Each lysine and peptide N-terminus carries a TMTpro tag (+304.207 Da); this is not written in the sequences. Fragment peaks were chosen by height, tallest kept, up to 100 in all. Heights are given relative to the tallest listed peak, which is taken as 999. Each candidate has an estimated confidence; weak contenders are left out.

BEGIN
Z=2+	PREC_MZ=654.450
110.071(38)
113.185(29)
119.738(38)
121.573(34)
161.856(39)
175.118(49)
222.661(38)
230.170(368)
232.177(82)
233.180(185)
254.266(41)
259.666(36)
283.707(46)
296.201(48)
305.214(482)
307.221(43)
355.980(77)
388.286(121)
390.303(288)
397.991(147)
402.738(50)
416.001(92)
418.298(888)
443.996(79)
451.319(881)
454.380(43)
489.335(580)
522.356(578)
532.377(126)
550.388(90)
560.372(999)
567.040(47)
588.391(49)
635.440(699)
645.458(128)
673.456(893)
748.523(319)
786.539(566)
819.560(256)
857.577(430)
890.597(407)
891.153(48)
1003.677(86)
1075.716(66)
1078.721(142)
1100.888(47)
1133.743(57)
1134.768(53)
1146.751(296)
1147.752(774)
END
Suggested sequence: LAAILAK (0.99)
Mods: only the fixed ones
Explained intensity: 71%
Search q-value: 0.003
Protein: E3 ubiquitin-protein ligase RNF123 (Rnf123, Q5XPI3)
Annotation:
m/z 560.372: b3
m/z 673.456: b4
m/z 418.298: b1
m/z 451.319: y1
m/z 635.440: y3
m/z 489.335: b2
m/z 522.356: y2
m/z 786.539: b5
m/z 305.214: intact tag
m/z 857.577: b6
m/z 890.597: y6
m/z 748.523: y4
m/z 390.303: a1
m/z 819.560: y5
m/z 645.458: a4
m/z 532.377: a3

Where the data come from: The analysed material came from Mus musculus. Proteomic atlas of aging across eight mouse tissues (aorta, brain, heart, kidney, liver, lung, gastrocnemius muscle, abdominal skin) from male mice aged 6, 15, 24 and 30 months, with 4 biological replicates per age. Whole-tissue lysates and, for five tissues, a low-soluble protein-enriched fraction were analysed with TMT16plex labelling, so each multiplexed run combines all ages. Sample conditions: strain: C57BL/6J; genotype: wild type; mixed in run: ages 6, 15, 24 and 30 months. Cleaved with trypsin. Acquisition instrument: Orbitrap Fusion Lumos.